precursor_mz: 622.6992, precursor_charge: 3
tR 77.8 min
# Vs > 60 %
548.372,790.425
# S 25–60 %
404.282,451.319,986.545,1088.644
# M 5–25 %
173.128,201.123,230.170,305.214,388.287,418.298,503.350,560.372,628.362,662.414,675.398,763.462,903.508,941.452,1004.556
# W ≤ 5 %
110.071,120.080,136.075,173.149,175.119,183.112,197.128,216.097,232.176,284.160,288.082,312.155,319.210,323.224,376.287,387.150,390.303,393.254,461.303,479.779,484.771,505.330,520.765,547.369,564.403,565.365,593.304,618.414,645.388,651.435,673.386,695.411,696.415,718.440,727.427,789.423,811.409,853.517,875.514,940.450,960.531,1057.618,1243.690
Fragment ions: 451.319 y1; 548.372 y2; 662.414 y3; 763.462 y4; 404.282 b1; 503.350 b2; 560.372 b3; 675.398 b4; 790.425 b5; 903.508 b6; 1004.556 b7; 645.388 y3-NH3; 986.545 b7-H2O; 376.287 a1; 875.514 a6; 173.128 internal TV-CO; 183.112 internal TV-H2O; 201.123 internal TV; 216.097 internal TN; 288.082 internal GDD; 387.150 internal VGDD; 305.214 tag ion
Candidates:
1. (tmtpro)-VVGDDLTVTNPK(tmtpro), 99%
Modified residues: a TMTpro tag on the N-terminus and a TMTpro tag on K12
Molecular formula: C70[13C]14H142N16[15N]4O26
Monoisotopic mass: 1865.0755 Da
Share of listed intensity explained: 71%
Bond coverage: 11 of 11
Termini: one end was not made by the enzyme

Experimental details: Sample organism: Mus musculus. The enzyme used for digestion was trypsin. The instrument used was Orbitrap Fusion Lumos.